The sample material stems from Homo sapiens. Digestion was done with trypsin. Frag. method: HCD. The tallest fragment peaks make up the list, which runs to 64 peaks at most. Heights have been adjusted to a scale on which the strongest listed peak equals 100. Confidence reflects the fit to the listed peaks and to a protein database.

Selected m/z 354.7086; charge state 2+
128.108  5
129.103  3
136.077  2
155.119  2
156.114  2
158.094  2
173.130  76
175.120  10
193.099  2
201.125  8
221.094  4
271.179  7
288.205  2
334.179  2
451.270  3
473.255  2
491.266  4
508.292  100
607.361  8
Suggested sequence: TVGYLR
Confidence: 50%
Not ruled out: TVGYIR, 50%
Leucine and isoleucine cannot be told apart here.
Neutral mass: 707.403 Da
Ion assignments, assuming the first: 136.077 is imm. Y, 158.094 is y1-NH3, 173.130 is a2, 175.120 is y1, 193.099 is GY-CO internal, 201.125 is b2, 221.094 is GY internal, 271.179 is y2-NH3, 288.205 is y2, 334.179 is GYL internal, 451.270 is y3, 491.266 is y4-NH3, 508.292 is y4, 607.361 is y5